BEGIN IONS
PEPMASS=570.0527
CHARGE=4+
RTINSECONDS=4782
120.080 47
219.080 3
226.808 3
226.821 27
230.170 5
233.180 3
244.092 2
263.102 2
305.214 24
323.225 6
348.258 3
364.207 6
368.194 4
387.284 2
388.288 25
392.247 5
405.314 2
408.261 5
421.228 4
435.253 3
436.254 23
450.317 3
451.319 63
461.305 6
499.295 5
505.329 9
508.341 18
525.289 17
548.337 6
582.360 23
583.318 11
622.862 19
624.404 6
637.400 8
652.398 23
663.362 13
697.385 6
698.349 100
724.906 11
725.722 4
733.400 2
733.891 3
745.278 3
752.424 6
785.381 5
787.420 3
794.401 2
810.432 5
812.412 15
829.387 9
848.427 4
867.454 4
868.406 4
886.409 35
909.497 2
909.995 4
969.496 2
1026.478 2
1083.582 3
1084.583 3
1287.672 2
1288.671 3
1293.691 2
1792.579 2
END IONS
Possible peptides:
1. (+304.21)-MFDMGFK(+304.21)DDMK(+304.21) (0.99)
Formula: C83[13C]21H164N16[15N]6O27S3 | Monoisotopic mass: 2276.1825 Da | Precursor mass error: -0.4 ppm | Explained intensity: 65% | Backbone bonds with an ion: 10 of 10 | Protein match: ATP-dependent RNA helicase (rhlB, Q6MHS8) | Neutral mass: 2276.182 Da | Residues whose order the peaks leave open: none
Peaks accounted for: 120.080 (F immonium); 263.102 (int(FD)); 305.214 (whole tag); 408.261 (a1); 436.254 (b1); 451.319 (y1); 548.337 (int(K(+304.21)D)); 582.360 (y2); 583.318 (b2); 622.862 (y5(2+)); 637.400 (int(GFK(+304.21))); 663.362 (int(K(+304.21)DD)); 697.385 (y3); 698.349 (b3); 724.906 (y7(2+)); 733.400 (b7(2+)); 752.424 (int(GFK(+304.21)D)); 794.401 (y4-H2O); 810.432 (int(FK(+304.21)DD)); 812.412 (y4); 829.387 (b4); 848.427 (b9(2+)); 868.406 (b5-H2O); 886.409 (b5)

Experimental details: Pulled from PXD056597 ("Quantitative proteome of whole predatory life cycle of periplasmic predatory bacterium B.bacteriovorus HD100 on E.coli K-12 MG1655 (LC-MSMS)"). The sample was taken from Bdellovibrio bacteriovorus HD100. Proteolysis: trypsin. Acquired on Orbitrap Fusion Lumos.